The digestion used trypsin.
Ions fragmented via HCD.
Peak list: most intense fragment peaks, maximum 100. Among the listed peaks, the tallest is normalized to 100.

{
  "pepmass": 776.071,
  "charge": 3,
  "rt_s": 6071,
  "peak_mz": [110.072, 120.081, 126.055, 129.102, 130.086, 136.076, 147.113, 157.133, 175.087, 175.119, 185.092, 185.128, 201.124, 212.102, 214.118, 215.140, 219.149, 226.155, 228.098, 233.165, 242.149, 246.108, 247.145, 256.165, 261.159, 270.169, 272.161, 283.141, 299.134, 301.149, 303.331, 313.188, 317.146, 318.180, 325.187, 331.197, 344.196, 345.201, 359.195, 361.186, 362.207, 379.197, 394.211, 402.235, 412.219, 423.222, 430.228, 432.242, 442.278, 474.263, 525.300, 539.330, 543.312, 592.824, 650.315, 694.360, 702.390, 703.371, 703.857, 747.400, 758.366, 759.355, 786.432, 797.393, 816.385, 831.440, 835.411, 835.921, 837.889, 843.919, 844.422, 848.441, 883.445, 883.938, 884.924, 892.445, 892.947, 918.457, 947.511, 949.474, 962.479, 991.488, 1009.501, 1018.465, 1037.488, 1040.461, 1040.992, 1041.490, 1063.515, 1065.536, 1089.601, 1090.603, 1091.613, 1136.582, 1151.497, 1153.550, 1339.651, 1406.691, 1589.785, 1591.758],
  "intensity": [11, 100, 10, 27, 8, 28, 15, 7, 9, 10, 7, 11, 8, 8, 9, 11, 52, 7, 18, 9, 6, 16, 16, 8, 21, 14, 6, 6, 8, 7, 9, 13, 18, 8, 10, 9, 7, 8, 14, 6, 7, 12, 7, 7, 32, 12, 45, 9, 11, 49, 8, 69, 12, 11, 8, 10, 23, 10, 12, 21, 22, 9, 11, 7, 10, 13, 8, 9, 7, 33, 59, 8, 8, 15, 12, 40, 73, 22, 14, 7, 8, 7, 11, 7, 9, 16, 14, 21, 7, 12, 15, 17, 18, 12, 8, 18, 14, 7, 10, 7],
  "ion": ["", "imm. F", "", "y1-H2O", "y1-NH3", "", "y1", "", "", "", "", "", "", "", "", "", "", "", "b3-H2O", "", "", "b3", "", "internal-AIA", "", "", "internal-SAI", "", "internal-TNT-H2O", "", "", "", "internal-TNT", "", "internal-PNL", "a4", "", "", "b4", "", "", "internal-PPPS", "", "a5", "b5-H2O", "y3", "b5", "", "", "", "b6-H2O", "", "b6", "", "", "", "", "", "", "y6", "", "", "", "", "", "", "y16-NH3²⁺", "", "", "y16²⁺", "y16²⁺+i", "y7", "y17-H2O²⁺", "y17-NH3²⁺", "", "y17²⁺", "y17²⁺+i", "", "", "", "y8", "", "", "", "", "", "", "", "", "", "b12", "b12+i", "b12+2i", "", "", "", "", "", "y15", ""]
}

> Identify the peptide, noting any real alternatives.
SSAIAIPPPSPASSTNTPNLFEK
Estimated confidence: high, 99%

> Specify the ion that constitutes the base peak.
That peak, m/z 120.081, is imm. F: the immonium ion of phenylalanine.

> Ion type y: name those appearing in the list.
y1, y3, y6, y7, y8, y15, y16 and y17.